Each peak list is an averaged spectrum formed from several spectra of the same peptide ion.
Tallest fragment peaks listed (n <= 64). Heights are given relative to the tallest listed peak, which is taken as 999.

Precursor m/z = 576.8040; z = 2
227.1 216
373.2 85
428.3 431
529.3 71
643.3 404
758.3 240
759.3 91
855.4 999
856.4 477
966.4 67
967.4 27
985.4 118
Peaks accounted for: [(373.2, "y3 +VVR"), (529.3, "y5 +GV"), (643.3, "y7 +GG"), (758.3, "y8 +D"), (855.4, "y9 +P"), (428.3, "y9^2"), (966.4, "y10-H2O"), (759.3, "y8 M+1"), (856.4, "y9 M+1")]
Proposed sequence: APEPDGGGVVVR (fairly high, 90%)
PTMs: none
Theoretical neutral mass: 1151.5935 Da
Share of listed intensity explained: 89%
Backbone bonds with an ion: 5 of 11

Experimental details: The analysed material came from Zea mays. The fragmentation method was HCD. Fragment m/z values are accurate only to about 0.5.